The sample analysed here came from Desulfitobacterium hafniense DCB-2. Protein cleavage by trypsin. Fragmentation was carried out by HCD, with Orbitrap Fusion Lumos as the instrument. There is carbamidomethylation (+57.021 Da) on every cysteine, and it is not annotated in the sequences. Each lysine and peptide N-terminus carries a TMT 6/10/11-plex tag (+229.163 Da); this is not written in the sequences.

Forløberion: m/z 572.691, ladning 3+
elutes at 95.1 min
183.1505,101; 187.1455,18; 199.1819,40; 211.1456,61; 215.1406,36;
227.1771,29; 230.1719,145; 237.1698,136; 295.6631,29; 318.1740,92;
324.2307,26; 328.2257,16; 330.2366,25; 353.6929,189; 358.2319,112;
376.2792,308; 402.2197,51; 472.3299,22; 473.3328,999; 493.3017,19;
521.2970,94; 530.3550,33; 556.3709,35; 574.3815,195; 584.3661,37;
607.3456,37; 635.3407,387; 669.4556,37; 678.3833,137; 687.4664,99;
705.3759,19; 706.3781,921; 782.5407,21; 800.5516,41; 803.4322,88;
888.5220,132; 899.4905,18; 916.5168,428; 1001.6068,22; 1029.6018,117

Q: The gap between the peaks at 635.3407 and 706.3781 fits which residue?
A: Peak-to-peak difference 71.0374; matches alanine (A), residue mass 71.0371.

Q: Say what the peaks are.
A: 376.2792 [y1+ +K], 473.3328 [y2+ +P], 237.1698 [y2++], 574.3815 [y3+ +T], 687.4664 [y4+ +L], 800.5516 [y5+ +L], 358.2319 [b1+ +Q], 521.2970 [b2+ +Y], 635.3407 [b3+ +N], 706.3781 [b4+ +A], 803.4322 [b5+ +P], 916.5168 [b6+ +I], 1029.6018 [b7+ +L], 556.3709 [y3-H2O+], 669.4556 [y4-H2O+], 782.5407 [y5-H2O+], 899.4905 [b6-NH3+], 330.2366 [a1+], 493.3017 [a2+], 607.3456 [a3+], 678.3833 [a4+], 888.5220 [a6+], 1001.6068 [a7+], 183.1505 [int(PI-CO)], 187.1455 [int(LT-CO)], 199.1819 [int(IL-CO)], 211.1456 [int(PI)], 215.1406 [int(LT)], 227.1771 [int(IL)], 324.2307 [int(PIL)], 328.2257 [int(LLT)], 230.1719 [cleaved tag]

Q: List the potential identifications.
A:
- QYNAPILLTPK - 0.99

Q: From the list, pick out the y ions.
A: y1, y2, y3, y4 and y5.

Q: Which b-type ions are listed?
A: b1, b2, b3, b4, b5, b6 and b7.

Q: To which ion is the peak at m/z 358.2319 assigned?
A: m/z 358.2319 is due to b1+, that is, the first residue (Q), charge 1+.